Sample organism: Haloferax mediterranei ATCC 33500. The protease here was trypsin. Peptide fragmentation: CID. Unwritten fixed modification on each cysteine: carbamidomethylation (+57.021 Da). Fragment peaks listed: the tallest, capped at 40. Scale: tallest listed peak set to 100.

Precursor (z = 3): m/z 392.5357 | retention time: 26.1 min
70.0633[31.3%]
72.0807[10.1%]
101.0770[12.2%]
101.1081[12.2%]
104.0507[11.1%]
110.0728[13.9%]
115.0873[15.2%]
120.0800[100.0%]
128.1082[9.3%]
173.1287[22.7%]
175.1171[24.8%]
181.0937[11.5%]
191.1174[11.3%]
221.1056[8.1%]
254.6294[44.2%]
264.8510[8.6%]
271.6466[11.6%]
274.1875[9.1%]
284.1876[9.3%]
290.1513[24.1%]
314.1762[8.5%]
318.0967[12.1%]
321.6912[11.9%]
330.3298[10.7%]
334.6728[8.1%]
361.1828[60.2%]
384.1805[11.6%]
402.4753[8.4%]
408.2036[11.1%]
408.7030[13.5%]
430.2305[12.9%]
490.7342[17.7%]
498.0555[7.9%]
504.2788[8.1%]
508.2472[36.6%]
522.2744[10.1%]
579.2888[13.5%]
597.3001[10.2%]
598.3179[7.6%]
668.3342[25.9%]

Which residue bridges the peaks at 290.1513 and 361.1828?
Delta = 71.0315; match: alanine (A) (residue mass 71.0371).

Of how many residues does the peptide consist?
Number of residues: 11.

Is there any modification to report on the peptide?
No, none.

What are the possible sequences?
{"SLHTTGAFADR": "almost certain, 98%"}

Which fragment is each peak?
120.0800 immonium F
361.1828 y3
254.6294 y4++
508.2472 y4
668.3342 b7
175.1171 y1
290.1513 y2
173.1287 a2
110.0728 immonium H
579.2888 y5
181.0937 y3++
408.2036 b8++
597.3001 b6
522.2744 b5-H2O
334.6728 b7++